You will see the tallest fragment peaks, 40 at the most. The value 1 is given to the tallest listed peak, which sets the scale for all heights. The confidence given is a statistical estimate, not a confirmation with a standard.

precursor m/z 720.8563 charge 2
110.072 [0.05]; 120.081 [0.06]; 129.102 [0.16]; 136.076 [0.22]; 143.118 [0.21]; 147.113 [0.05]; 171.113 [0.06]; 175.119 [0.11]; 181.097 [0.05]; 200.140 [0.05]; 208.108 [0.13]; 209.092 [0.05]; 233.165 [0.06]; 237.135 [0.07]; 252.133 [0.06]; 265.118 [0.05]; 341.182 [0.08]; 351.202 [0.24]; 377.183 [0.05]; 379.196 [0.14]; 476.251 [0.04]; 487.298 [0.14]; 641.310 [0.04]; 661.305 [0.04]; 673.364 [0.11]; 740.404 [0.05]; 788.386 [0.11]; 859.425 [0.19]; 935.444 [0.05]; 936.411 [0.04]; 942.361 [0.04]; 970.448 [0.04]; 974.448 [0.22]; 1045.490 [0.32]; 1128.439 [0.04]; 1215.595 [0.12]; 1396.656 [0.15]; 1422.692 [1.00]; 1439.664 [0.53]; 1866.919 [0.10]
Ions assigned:
mz,ion
175.119,y1
487.298,y4
673.364,y6
788.386,y7
859.425,y8
974.448,y9
1045.490,y10
1215.595,y12
208.108,b2-H2O
209.092,b2-NH3
379.196,b4-NH3
936.411,b10-H2O
Interpretation: QPAVADADADLQAR
Confidence: 0.99
Also possible: none
Modified residues: none
Error: -1.7 ppm
Intensity explained: 31%
From protein: Charged multivesicular body protein 2a (NEMVEDRAFT_v1g236739, A7RY62)
Observed mass: 1439.698 Da
Residues the ladder does not order: Q1-P2, A3-V4, A9-D10, L11-A13

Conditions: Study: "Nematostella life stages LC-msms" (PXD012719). Sampled organism(s): Nematostella vectensis. Digestion of the proteins employed trypsin. The instrument in this experiment was Q Exactive. Note that fragments of known charge are reported as if singly charged.